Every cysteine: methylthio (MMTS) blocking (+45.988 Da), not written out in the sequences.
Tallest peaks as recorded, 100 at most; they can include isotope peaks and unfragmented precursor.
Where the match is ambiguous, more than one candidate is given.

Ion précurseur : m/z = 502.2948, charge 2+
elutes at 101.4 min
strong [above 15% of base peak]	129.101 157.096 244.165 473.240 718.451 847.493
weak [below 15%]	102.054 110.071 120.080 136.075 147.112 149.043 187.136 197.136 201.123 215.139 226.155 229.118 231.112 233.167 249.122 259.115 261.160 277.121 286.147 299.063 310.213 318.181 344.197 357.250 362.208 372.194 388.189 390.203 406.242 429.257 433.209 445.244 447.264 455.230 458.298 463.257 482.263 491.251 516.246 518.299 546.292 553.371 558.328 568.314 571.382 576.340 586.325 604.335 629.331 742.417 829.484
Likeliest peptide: GVEFLTIPK
Est. probability: 99%
Formula: C48H78N10O13
Mass error: +0.1 ppm
Backbone bonds with an ion: 7 of 8
Source protein: 4-hydroxyphenylpyruvate dioxygenase (HPBE_LOCUS8849, A0A183FN18)
Position in protein: 270-278
Protein's organism: Heligmosomoides polygyrus
Residues the ladder does not order: G1-V2
Interpreted peaks: 147.112 [y1], 244.165 [y2], 357.250 [y3], 458.298 [y4], 571.382 [y5], 718.451 [y6], 847.493 [y7], 157.096 [b2], 433.209 [b4], 546.292 [b5], 226.155 [y2-H2O], 553.371 [y5-H2O], 829.484 [y7-H2O], 629.331 [b6-H2O], 742.417 [b7-H2O], 129.101 [a2], 518.299 [a5], 201.123 [internal VE-CO], 215.139 [internal LT], 229.118 [internal VE], 233.167 [internal FL-CO], 261.160 [internal FL], 344.197 [internal FLT-H2O], 362.208 [internal FLT], 372.194 [internal EFL-H2O], 390.203 [internal EFL], 491.251 [internal EFLT], 102.054 [immonium E], 120.080 [immonium F]

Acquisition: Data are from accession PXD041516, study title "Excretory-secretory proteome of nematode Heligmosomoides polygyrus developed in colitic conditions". Species of origin: Heligmosomoides polygyrus bakeri. Sample conditions: material: excretory-secretory products; time: L4 stage (6 days post infection). Digestion: trypsin. Which instrument? LTQ Orbitrap Elite.